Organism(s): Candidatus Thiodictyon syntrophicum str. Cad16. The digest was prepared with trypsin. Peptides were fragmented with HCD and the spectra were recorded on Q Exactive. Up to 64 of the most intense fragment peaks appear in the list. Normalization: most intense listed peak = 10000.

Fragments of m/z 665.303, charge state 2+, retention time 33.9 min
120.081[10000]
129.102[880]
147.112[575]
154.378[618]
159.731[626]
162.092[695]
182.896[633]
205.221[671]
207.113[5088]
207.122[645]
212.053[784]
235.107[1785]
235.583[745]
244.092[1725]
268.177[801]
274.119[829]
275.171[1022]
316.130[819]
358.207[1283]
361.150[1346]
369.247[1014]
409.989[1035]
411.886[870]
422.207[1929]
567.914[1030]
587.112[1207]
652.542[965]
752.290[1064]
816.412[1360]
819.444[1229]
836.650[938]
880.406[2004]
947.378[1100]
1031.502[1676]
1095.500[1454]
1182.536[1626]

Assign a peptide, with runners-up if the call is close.
FSGSATDELM[+15.9949]AGK
Assignment confidence: confident

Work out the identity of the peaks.
120.081 immonium F, 129.102 y1-H2O, 147.112 y1, 207.113 a2, 235.107 b2, 274.119 b3-H2O, 275.171 y3, 358.207 y4-CH4SO, 361.150 b4-H2O, 422.207 y4, 816.412 y8-CH4SO, 880.406 y8, 1031.502 y11-CH4SO, 1095.500 y11, 1182.536 y12

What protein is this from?
Heme-binding protein (THSYN_27615, A0A2K8UFJ9), residues 155 to 167.